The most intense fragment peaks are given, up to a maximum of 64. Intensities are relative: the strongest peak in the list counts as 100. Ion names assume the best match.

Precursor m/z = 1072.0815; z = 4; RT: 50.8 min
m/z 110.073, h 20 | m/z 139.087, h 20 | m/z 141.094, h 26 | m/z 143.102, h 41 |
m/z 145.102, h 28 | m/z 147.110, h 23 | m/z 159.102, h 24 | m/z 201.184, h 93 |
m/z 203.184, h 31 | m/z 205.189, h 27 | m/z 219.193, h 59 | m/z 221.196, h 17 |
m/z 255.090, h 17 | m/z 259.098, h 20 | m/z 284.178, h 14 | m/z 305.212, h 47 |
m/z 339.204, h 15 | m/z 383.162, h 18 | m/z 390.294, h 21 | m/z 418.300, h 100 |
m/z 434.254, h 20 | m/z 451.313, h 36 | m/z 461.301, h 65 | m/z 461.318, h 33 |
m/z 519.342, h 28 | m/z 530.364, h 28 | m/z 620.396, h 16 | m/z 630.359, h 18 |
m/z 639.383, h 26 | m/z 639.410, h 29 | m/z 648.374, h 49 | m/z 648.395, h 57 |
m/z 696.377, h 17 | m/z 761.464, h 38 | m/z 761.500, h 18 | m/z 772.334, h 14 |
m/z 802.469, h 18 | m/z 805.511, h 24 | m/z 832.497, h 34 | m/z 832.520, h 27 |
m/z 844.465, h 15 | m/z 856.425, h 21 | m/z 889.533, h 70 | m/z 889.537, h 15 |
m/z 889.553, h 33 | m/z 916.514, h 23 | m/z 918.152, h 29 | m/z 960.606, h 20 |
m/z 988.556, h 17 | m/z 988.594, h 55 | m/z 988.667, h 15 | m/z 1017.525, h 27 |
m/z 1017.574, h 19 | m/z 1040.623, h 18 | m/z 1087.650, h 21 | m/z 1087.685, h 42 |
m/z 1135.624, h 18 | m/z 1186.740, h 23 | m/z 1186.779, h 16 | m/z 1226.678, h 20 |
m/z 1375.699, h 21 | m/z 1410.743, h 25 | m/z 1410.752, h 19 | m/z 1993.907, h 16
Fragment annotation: 451.313: y1 +K[iTRAQ8plex]; 639.410: y3 +ST; 802.469: y4 +Y; 916.514: y5 +N; 1410.743: y11; 418.300: b1 +[iTRAQ8plex]-I; 519.342: b2 +T; 648.395: b3 +E; 761.464: b4 +I; 832.497: b5 +A; 889.533: b6 +G; 988.594: b7 +V; 1087.650: b8 +V; 1186.740: b9 +V; 1993.907: y16-NH3; 390.294: a1; 620.396: a3; 960.606: a7; 339.204: internal PIQ; 110.073: Imm-H; 305.212: whole tag
ID: [iTRAQ8plex]-ITEIAGVVVSFDPK[iTRAQ8plex]PIQGDWNGAGAHTNYSTK[iTRAQ8plex] (confidence 90%)
Modifications: an iTRAQ 8-plex tag on the N-terminus, an iTRAQ 8-plex tag on K14 and an iTRAQ 8-plex tag on K32
Molecular formula: C172[13C]21H302N49[15N]3O57
Backbone bonds with an ion: 14 of 31
Order not fixed by the main ion series: S10-N21, G22-T27, S30-T31

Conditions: Sample origin: Arachis hypogaea. Conditions of this sample: run type: fraction series; material: shell; extract: high-pH reversed-phase peptide fraction; itraq channels: mixed treatment conditions. Protease used: trypsin. Which instrument? TripleTOF 5600.